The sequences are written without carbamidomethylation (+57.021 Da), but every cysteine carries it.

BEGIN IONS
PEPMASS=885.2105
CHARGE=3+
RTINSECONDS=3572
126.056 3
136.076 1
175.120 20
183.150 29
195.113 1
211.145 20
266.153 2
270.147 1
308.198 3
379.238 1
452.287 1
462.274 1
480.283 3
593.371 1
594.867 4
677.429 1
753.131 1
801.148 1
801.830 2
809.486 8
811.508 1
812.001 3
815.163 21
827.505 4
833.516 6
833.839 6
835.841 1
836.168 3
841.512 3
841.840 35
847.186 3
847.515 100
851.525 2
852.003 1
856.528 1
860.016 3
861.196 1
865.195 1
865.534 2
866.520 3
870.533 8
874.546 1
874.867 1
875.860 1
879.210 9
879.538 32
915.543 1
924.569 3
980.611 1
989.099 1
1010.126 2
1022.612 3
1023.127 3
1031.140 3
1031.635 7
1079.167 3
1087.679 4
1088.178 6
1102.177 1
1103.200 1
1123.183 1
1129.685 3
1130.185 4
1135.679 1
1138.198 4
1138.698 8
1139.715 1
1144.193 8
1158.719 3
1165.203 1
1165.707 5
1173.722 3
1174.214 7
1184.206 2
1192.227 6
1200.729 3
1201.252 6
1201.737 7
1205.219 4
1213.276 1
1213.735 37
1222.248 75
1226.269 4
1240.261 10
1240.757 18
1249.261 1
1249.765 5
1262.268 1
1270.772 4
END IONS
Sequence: LPPATLTLKQFVRRQQVLLLYR, probability 99%
Modified residues: none
Chemical formula: C124H209N35O29
Precursor mass error: +5.3 ppm
Source protein: LYR motif-containing protein 2 (LYRM2, Q9NU23)
Precursor neutral mass: 2652.610 Da
Residues whose order the peaks leave open: L8-K9, Q10-R13, Q15-V17
Matched peaks: {"imm Y": 136.08, "y1": 175.12, "a2": 183.15, "int(PP)": 195.11, "b2": 211.15, "int(PPA)": 266.15, "int(PAT)": 270.15, "b3": 308.20, "b4": 379.24, "a5": 452.29, "b5-H2O": 462.27, "b5": 480.28, "b6": 593.37, "y9^2": 594.87, "y5": 677.43, "b14^2": 811.51, "y20^3": 815.16, "y21^3": 847.52, "y13^2": 860.02, "b15-H2O^2": 866.52, "p-H2O^3": 879.21, "p-NH3^3": 879.54, "y14-NH3^2": 915.54, "y15^2": 980.61, "b17^2": 989.10, "y16-NH3^2": 1022.61, "y16^2": 1031.14, "y16^2 iso1": 1031.64, "y17-NH3^2": 1079.17, "y17^2": 1087.68, "y17^2 iso1": 1088.18, "b19^2": 1102.18, "y18-NH3^2": 1129.69, "y18-NH3^2 iso1": 1130.19, "y18^2": 1138.20, "y18^2 iso1": 1138.70, "b20^2": 1158.72, "y19-NH3^2": 1165.20, "y19^2": 1173.72, "y19^2 iso1": 1174.21, "y20-NH3^2": 1213.74, "y20^2": 1222.25, "b21^2": 1240.26, "b21^2 iso1": 1240.76, "y21-NH3^2": 1262.27, "y21^2": 1270.77}

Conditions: Sample source (organism): Homo sapiens. Proteolysis was carried out with trypsin. Which fragmentation method? HCD.